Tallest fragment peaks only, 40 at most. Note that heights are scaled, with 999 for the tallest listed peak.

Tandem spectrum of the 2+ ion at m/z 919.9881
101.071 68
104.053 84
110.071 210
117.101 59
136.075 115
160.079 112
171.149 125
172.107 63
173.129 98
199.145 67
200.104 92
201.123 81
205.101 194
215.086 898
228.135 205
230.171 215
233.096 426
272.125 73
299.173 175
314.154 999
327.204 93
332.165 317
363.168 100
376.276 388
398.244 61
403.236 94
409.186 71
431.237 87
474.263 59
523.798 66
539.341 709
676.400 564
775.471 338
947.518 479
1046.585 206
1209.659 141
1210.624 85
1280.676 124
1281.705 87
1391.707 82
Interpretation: MTVVQAYVGDVHYK(tmt) (confidence 0.99)
Mods: a TMT 6/10/11-plex tag on K14
Formula: C81[13C]4H132N19[15N]O23S
Monoisotopic mass: 1837.9599 Da
Precursor mass error: +0.9 ppm
Bond coverage: 11 of 13
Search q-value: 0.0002
Protein's organism: Mus musculus
Neutral mass: 1837.962 Da
Peak labels:
314.154 → b3-H2O
215.086 → b2-H2O
539.341 → y2
676.400 → y3
947.518 → y6
233.096 → b2
376.276 → y1
775.471 → y4
332.165 → b3
230.171 → whole tag
110.071 → imm H
1046.585 → y7
228.135 → internal VQ
205.101 → a2
299.173 → internal VQA
1209.659 → y8
171.149 → internal VV-CO
1280.676 → y9
136.075 → imm Y
363.168 → internal QAY
173.129 → internal TV-CO
403.236 → a4
327.204 → internal VVQ
200.104 → internal QA
431.237 → b4
104.053 → imm M
201.123 → internal TV
272.125 → internal VGD
409.186 → internal GDVH
101.071 → imm Q
199.145 → internal VV
523.798 → y7(2+)
172.107 → internal QA-CO
398.244 → internal VVQA

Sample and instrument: Material from Mus musculus was analysed. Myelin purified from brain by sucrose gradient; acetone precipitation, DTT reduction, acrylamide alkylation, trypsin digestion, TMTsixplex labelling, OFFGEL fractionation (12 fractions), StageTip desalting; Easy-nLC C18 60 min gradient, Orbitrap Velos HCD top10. Experimental condition: material: brain myelin; mixed conditions: wild type and FA2H knockout at 6, 13 and 17 months. The protein sample was treated with trypsin for digestion. The instrument was LTQ Orbitrap Velos. Processing: isotope clusters collapsed and converted to charge 1; other peaks left as measured.